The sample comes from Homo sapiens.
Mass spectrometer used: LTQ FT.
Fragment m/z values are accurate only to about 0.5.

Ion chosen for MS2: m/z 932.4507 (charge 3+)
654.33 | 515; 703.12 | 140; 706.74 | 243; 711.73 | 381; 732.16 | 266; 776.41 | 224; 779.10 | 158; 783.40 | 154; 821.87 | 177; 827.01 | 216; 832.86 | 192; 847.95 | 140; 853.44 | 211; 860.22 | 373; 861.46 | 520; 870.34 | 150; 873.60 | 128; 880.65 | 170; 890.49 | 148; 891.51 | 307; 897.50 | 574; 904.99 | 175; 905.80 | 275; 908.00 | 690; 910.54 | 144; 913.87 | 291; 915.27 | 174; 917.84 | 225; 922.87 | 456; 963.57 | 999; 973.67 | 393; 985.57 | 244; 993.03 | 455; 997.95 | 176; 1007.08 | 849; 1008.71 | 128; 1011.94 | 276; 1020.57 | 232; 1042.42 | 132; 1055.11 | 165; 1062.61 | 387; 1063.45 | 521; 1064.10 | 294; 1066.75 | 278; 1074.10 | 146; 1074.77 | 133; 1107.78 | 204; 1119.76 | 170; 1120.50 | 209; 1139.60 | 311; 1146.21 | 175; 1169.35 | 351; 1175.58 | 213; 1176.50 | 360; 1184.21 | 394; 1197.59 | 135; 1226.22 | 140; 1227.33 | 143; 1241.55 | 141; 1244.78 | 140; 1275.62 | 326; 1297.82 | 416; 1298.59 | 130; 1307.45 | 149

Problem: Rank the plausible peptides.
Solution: AELDQLLSGFGLEDPGSSLKEM[Oxidation]TDAR - 95%

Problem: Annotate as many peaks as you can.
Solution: y12 = 1307.45, y12²⁺ = 654.33, y13²⁺ +D = 711.73, y14²⁺ +E = 776.41, y15²⁺ +L = 832.86, y16²⁺ +G = 861.46, y18²⁺ +GF = 963.57, y19²⁺ +S = 1007.08, y20²⁺ +L = 1063.45, y22²⁺ +QL = 1184.21, y23²⁺ +D = 1241.55, b7 = 783.40, b8 +S = 870.34, b12 = 1244.78, b16²⁺ = 821.87, b24²⁺ = 1275.62, b8-NH3 = 853.44